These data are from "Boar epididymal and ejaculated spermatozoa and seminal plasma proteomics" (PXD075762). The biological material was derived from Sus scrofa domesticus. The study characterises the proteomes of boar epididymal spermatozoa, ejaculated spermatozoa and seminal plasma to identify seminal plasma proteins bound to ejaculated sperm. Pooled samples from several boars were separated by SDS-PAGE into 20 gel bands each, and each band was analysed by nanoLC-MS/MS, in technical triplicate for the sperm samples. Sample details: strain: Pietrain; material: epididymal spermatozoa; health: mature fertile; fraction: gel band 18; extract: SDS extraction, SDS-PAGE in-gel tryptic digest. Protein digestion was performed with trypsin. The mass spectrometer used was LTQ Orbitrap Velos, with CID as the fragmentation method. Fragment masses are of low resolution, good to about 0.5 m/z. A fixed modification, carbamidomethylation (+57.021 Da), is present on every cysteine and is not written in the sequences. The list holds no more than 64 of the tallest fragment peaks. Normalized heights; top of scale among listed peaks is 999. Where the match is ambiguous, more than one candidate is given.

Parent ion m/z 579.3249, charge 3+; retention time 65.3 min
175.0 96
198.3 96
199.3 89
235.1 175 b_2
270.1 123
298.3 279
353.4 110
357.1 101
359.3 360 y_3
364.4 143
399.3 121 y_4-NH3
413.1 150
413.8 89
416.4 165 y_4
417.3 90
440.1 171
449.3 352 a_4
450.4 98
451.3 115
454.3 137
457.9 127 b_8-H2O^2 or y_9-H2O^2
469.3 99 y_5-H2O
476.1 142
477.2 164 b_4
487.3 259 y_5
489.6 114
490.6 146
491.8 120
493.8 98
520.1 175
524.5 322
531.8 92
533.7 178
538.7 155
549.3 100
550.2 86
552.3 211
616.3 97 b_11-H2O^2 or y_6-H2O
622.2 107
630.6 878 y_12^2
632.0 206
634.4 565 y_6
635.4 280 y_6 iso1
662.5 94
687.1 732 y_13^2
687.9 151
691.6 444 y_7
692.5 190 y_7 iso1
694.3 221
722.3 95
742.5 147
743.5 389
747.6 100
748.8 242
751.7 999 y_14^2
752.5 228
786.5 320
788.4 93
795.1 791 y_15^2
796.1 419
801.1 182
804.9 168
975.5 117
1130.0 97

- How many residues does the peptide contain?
  A total of 16 residues.

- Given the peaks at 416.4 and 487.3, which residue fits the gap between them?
  The difference is 70.9, which corresponds to alanine (A), residue mass 71.0.

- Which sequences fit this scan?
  {"FSELTPEKLGFAGLVK": "99%"}

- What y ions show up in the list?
  y3, y4, y5, y6, y7, y12, y13, y14 and y15.

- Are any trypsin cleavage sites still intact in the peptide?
  Missed cleavage count: 1; located after K8.